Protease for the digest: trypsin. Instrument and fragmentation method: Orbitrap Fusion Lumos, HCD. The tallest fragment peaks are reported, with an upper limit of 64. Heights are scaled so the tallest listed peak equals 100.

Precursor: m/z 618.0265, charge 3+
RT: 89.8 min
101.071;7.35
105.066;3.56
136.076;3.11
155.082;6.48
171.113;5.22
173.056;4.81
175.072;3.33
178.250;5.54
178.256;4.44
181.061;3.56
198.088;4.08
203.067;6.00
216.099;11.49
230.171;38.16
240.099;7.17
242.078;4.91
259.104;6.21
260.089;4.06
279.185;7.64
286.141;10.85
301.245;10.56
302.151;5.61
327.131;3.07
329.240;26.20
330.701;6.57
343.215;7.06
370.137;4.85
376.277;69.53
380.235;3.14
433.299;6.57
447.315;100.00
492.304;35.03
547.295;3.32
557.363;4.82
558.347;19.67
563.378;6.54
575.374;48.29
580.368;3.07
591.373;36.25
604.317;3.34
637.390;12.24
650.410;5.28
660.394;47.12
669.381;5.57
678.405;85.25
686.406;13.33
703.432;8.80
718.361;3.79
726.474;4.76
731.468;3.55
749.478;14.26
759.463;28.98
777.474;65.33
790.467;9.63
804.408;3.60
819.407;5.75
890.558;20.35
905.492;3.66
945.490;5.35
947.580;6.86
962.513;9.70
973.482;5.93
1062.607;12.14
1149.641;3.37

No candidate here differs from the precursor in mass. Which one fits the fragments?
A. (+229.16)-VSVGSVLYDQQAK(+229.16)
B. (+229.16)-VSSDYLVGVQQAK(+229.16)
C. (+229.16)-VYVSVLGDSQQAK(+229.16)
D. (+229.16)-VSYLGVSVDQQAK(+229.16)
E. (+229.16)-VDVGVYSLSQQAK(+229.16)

Answer: C
The b and y ion matches total 6 for A, 6 for B, 16 for C, 6 for D and 8 for E.

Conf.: 99%
Peaks accounted for:
- 447.315: y2
- 678.405: b4
- 376.277: y1
- 777.474: b5
- 575.374: y3
- 660.394: b4-H2O
- 230.171: cleaved tag
- 591.373: b3
- 492.304: b2
- 759.463: b5-H2O
- 329.240: b1
- 890.558: b6
- 558.347: y3-NH3
- 749.478: a5
- 686.406: y4-NH3
- 1062.607: b8
- 216.099: internal-SQ
- 286.141: internal-LGD
- 301.245: a1
- 962.513: y7
- 790.467: y5
- 703.432: y4
- 101.071: immonium Q
- 947.580: b7
- 563.378: a3
- 203.067: internal-DS
- 945.490: y7-NH3
- 650.410: a4
- 171.113: internal-LG
- 242.078: internal-GDS-H2O
- 557.363: y3-H2O
- 173.056: internal-GD
- 198.088: internal-SQ-H2O
- 260.089: internal-GDS
- 905.492: y6
- 1149.641: b9
- 175.072: internal-DS-CO
- 136.076: immonium Y